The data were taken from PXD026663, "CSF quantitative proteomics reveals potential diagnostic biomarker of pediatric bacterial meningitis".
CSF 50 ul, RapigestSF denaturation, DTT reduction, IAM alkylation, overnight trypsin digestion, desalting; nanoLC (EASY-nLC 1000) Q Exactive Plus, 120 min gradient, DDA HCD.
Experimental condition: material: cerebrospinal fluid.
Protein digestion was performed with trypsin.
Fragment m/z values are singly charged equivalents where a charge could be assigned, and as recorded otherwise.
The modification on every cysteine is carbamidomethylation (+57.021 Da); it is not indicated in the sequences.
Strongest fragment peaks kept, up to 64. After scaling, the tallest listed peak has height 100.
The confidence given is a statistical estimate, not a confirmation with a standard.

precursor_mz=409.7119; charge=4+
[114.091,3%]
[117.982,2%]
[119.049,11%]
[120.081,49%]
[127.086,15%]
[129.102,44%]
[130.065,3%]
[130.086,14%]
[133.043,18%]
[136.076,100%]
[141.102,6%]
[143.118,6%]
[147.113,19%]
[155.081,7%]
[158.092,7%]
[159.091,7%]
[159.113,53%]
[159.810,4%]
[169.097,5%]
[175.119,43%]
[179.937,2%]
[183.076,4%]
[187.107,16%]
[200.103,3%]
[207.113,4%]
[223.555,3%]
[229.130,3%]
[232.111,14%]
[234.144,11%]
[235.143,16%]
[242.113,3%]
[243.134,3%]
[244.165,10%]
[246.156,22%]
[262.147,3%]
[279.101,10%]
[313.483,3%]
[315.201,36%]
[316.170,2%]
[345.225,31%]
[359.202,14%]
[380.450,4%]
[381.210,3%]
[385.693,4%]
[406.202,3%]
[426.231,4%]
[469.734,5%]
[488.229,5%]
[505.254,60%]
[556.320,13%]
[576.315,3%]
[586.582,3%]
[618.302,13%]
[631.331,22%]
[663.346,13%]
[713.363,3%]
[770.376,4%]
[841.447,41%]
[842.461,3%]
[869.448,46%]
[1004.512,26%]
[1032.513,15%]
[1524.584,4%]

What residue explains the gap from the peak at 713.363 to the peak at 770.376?
A gap of 57.013 fits glycine (G), residue mass 57.021.

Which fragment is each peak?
[(175.119, "y1+"), (246.156, "y2+"), (345.225, "y3+"), (505.254, "y4+"), (713.363, "b6+"), (770.376, "b7+"), (385.693, "b7++"), (869.448, "b8+"), (1032.513, "b9+"), (158.092, "y1-NH3+"), (229.130, "y2-NH3+"), (488.229, "y4-NH3+"), (841.447, "a8+"), (1004.512, "a9+"), (133.043, "imm C(cam)"), (136.076, "imm Y")]

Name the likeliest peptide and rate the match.
KSRPDEGVYVCVAR
Estimated confidence: 0.99

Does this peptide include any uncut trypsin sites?
It contains 1, located after K1.